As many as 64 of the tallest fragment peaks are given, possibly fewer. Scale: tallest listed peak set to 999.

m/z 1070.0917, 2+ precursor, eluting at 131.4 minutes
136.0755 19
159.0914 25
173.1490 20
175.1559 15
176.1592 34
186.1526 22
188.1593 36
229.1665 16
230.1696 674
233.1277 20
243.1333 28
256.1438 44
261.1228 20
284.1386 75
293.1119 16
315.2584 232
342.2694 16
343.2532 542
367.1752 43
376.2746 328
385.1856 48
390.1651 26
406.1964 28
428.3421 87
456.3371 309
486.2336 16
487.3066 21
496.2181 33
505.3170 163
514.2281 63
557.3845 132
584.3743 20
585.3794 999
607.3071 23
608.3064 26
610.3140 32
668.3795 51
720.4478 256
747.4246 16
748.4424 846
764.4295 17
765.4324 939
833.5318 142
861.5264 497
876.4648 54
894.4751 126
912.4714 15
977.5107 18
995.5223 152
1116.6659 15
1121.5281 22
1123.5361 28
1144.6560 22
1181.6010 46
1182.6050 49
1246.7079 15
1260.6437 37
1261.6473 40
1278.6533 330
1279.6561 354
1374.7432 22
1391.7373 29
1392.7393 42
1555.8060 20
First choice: [TMT6plex]-LIEYLPWTEPYEK[TMT6plex]
Assignment confidence: 99%
PTMs: a TMT 6/10/11-plex tag on the N-terminus and a TMT 6/10/11-plex tag on K13 | Theoretical neutral mass: 2138.1705 Da | Intensity explained: 95% | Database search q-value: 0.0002 | Neutral mass: 2138.169 Da
Peak labels: y1 (376.2746); y2 (505.3170); y3 (668.3795); y4 (765.4324); y5 (894.4751); y6 (995.5223); y7 (1181.6010); y8 (1278.6533); y9 (1391.7373); b1 (343.2532); b2 (456.3371); b3 (585.3794); b4 (748.4424); b5 (861.5264); b7 (1144.6560); b9 (1374.7432); y2-H2O (487.3066); y4-H2O (747.4246); y5-H2O (876.4648); y6-H2O (977.5107); y8-H2O (1260.6437); a1 (315.2584); a2 (428.3421); a3 (557.3845); a4 (720.4478); a5 (833.5318); a7 (1116.6659); int. PY-CO (233.1277); int. IE (243.1333); int. PW-CO (256.1438); int. PY (261.1228); int. PW (284.1386); int. EY (293.1119); int. PWT-H2O (367.1752); int. PWT (385.1856); int. EPY (390.1651); int. IEY (406.1964); int. PWTE (514.2281); Y immonium (136.0755); W immonium (159.0914); whole tag (230.1696); y7 iso1 (1182.6050); y8-H2O iso1 (1261.6473); y8 iso1 (1279.6561); y9 iso1 (1392.7393)

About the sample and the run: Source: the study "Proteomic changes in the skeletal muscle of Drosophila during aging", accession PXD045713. Taxon: Drosophila melanogaster. Conditions of this sample: run type: fraction series; strain: w1118; material: thorax (skeletal muscle), male; mixed conditions: age 1 week and 8 weeks; fraction: 2. The digestion used trypsin. Fragment spectra were generated by HCD and measured on Orbitrap Fusion.